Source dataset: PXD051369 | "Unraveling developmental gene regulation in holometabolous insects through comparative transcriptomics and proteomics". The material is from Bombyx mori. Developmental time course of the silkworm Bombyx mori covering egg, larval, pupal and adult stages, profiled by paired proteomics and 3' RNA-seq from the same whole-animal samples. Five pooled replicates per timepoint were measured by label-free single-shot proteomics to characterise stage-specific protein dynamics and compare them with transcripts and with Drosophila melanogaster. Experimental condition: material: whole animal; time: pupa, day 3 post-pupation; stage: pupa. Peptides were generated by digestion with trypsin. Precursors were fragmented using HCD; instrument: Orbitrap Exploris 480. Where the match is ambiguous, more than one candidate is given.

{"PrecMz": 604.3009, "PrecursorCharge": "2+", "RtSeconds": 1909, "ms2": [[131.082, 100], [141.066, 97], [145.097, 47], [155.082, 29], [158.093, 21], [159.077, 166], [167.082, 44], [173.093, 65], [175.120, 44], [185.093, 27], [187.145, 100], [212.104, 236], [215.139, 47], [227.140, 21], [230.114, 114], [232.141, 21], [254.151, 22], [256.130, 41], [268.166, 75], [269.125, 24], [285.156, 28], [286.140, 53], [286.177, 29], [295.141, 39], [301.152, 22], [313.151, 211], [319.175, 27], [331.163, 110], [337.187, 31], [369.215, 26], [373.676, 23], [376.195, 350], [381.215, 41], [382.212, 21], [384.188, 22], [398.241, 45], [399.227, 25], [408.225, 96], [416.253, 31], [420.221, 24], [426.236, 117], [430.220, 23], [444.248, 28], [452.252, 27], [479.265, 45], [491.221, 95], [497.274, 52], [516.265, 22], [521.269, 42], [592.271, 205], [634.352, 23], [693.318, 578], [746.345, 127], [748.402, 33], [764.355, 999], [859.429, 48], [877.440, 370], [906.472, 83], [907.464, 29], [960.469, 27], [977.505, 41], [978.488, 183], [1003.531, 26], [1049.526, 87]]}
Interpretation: GTATLATTDGSGR
Est. probability: 0.99
Bonds covered: 11 of 12
Residues the ladder does not order: G1-T2
Peak labels:
131.082: a2
141.066: b2-H2O
145.097: TA-CO internal
155.082: TA-H2O internal
158.093: y1-NH3
159.077: b2
173.093: TA internal
175.120: y1
187.145: TL-CO internal
212.104: b3-H2O
215.139: TL internal
230.114: b3
232.141: y2
268.166: ATL-H2O internal
286.177: ATL internal
313.151: b4-H2O
319.175: y3
331.163: b4
373.676: y8-H2O++
376.195: y4
416.253: a5
426.236: b5-H2O
430.220: y9-H2O++
444.248: b5
491.221: y5
497.274: b6-H2O
516.265: y11-H2O++
592.271: y6
693.318: y7
746.345: y8-H2O
764.355: y8
859.429: y9-H2O
877.440: y9
960.469: y10-H2O
978.488: y10
1049.526: y11
Likely also present: SAAAGTNLTTSGR, charge 2, m/z 603.81; its peaks: b4 301.152, y4 420.221, y5 521.269, y6 634.352, y7 748.402, y9 906.472, y10 977.505